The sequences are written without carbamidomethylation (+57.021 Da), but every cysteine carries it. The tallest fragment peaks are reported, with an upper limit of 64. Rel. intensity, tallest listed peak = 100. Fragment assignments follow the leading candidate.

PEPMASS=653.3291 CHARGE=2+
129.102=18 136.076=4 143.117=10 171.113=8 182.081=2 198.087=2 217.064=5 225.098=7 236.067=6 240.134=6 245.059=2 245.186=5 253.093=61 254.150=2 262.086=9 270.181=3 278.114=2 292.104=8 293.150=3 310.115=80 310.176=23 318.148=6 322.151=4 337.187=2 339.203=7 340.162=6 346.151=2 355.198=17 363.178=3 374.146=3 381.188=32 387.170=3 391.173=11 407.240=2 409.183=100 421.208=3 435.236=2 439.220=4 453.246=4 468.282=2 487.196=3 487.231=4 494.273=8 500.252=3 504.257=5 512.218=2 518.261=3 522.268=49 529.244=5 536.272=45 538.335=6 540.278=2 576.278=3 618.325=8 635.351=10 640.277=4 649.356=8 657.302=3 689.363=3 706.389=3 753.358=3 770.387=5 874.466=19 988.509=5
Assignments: y_1 +Y at 182.081; y_2 +K at 310.176; y_3 +E at 439.220; y_4 +P at 536.272; y_5 +I at 649.356; y_7 +PQ at 874.466; y_8 +N at 988.509; b_2 +GL at 171.113; b_3 +M[Oxidation] at 318.148; b_5 +NP at 529.244; b_6 +Q at 657.302; b_7 +I at 770.387; y_2-NH3 at 293.150; y_3-H2O at 421.208; y_4-H2O at 518.261; b_3-CH4SO at 254.150; b_5-NH3 at 512.218; b_6-NH3 at 640.277; b_7-CH4SO at 706.389; b_7-NH3 at 753.358; a_2 at 143.117; internal-PEK-H2O at 337.187; internal-PQI at 339.203; internal-NPQ at 340.162; internal-PEK at 355.198; internal-NPQI at 453.246; internal-IPEK at 468.282; internal-M[Oxidation]NPQ at 487.196; immonium Y at 136.076
Leading candidate: GLM[Oxidation]NPQIPEKY
Posterior probability: 0.99
Modifications: oxidation on M3 | Formula: C58H92N14O18S | Monoisotopic mass: 1304.6435 Da | Mass error: +0.1 ppm | Bonds covered: 9 of 10 | Species: Caenorhabditis elegans | Residues whose order the peaks leave open: G1-L2

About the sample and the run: The sample material stems from Caenorhabditis elegans. The sample was digested using chymotrypsin.